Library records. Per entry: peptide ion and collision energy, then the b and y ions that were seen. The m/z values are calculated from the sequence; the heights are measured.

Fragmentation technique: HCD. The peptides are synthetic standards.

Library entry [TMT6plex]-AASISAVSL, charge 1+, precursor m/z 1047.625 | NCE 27
301.207:10 <b(1)>|372.244:16 <b(2)>|459.276:23 <b(3)>|572.361:43 <b(4)>|
659.393:32 <b(5)>|730.430:61 <b(6)>|829.498:100 <b(7)>|916.530:28 <b(8)>

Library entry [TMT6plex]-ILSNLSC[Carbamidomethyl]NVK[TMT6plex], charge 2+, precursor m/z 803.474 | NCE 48
343.254:100 <b(1)>|376.276:46 <y(1)>|456.338:41 <b(2)>|475.344:15 <y(2)>|
543.370:29 <b(3)>|589.387:9 <y(3)>|657.413:35 <b(4)>|749.418:6 <y(4)>|
770.497:11 <b(5)>|836.450:8 <y(5)>|857.529:5 <b(6)>|949.534:2 <y(6)>|
1131.603:3 <b(8)>|1150.609:2 <y(8)>

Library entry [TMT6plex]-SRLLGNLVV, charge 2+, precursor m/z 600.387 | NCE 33
118.086:1 <y(1)>|217.155:10 <y(2)>|350.239:1 <b(4)++>|435.772:18 <b(6)++>|
473.303:1 <b(2)>|492.314:73 <b(7)++>|541.848:100 <b(8)++>|870.536:6 <b(6)>|
983.620:10 <b(7)>|1082.688:1 <b(8)>

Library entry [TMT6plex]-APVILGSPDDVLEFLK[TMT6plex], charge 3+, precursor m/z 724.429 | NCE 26
301.207:12 <b(1)>|376.276:100 <y(1)>|489.360:73 <y(2)>|497.328:14 <b(3)>|
610.413:43 <b(4)>|636.428:81 <y(3)>|652.869:18 <y(9)++>|696.385:6 <y(10)++>|
723.497:46 <b(5)>|765.471:73 <y(4)>|780.518:17 <b(6)>|867.550:80 <b(7)>|
878.555:46 <y(5)>|1194.657:15 <b(10)>|1207.677:7 <y(8)>|1293.725:22 <b(11)>|
1304.730:8 <y(9)>

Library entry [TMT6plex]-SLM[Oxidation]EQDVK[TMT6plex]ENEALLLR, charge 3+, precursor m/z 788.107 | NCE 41
175.119:100 <y(1)>|288.203:15 <y(2)>|317.202:66 <b(1)>|401.287:14 <y(3)>|
430.286:40 <b(2)>|514.371:7 <y(4)>|577.322:9 <b(3)>|585.408:40 <y(5)>|
657.901:15 <y(9)++>|703.392:4 <b(8)++>|706.364:3 <b(4)>|707.435:60 <y(10)++>|
714.451:13 <y(6)>|764.948:7 <y(11)++>|767.913:2 <b(9)++>|828.494:28 <y(7)>|
828.978:8 <y(12)++>|889.456:6 <b(11)++>|893.499:28 <y(13)++>|924.974:4 <b(12)++>|
957.536:21 <y(8)>|1314.794:6 <y(9)>

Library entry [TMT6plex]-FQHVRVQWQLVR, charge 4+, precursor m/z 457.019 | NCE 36
175.119:100 <y(1)>|274.187:32 <y(2)>|299.847:10 <b(5)+++>|321.682:15 <b(3)++>|
332.870:3 <b(6)+++>|371.216:1 <b(4)++>|375.556:13 <b(7)+++>|377.239:31 <b(1)>|
387.271:75 <y(3)>|437.582:4 <b(8)+++>|440.926:3 <y(10)+++>|449.266:34 <b(5)++>|
498.801:18 <b(6)++>|505.297:59 <b(2)>|515.330:32 <y(4)>|542.822:17 <y(8)++>|
562.830:79 <b(7)++>|592.357:37 <y(9)++>|642.356:27 <b(3)>|655.870:17 <b(8)++>|
660.886:14 <y(10)++>|701.409:8 <y(5)>|719.899:4 <b(9)++>|741.424:6 <b(4)>|
829.468:4 <y(6)>|928.536:6 <y(7)>

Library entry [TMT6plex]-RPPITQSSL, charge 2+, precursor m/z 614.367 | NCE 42
132.102:47 <y(1)>|219.134:64 <y(2)>|306.166:6 <y(3)>|347.234:20 <b(4)++>|
386.271:100 <b(1)>|397.758:43 <b(5)++>|434.225:2 <y(4)>|461.787:83 <b(6)++>|
505.303:46 <b(7)++>|548.819:30 <b(8)++>|580.377:4 <b(3)>|693.461:13 <b(4)>|
745.409:3 <y(7)>|794.509:24 <b(5)>|842.462:40 <y(8)>|922.567:13 <b(6)>|
1009.599:5 <b(7)>|1096.631:3 <b(8)>

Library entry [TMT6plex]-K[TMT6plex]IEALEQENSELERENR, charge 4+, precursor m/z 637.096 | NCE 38
175.119:86 <y(1)>|287.656:36 <y(4)++>|289.162:86 <y(2)>|294.218:43 <b(1)++>|
350.760:21 <b(2)++>|408.720:29 <y(6)++>|415.281:100 <b(3)++>|418.204:21 <y(3)>|
450.800:79 <b(4)++>|507.342:79 <b(5)++>|571.863:100 <b(6)++>|573.779:36 <y(9)++>|
587.428:14 <b(1)>|635.892:64 <b(7)++>|700.414:43 <b(8)++>|702.329:21 <y(11)++>|
703.348:7 <y(5)>|710.060:7 <b(14)+++>|753.074:21 <b(15)+++>|757.435:21 <b(9)++>|
766.850:14 <y(12)++>|791.088:29 <b(16)+++>|800.951:7 <b(10)++>|823.392:14 <y(13)++>|
858.911:21 <y(14)++>|865.472:7 <b(11)++>|923.432:14 <y(15)++>|979.974:14 <y(16)++>

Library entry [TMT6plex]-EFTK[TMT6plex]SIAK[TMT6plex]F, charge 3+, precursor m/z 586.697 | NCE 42
166.086:22 <y(1)>|359.213:100 <b(1)>|482.797:27 <b(4)++>|506.281:45 <b(2)>|
523.344:52 <y(2)>|526.313:53 <b(5)++>|576.381:15 <y(6)++>|582.855:32 <b(6)++>|
594.381:96 <y(3)>|607.329:32 <b(3)>|618.374:42 <b(7)++>|626.905:49 <y(7)++>|
700.439:39 <y(8)++>|707.465:32 <y(4)>|794.497:79 <y(5)>|964.587:15 <b(4)>|
1051.619:23 <b(5)>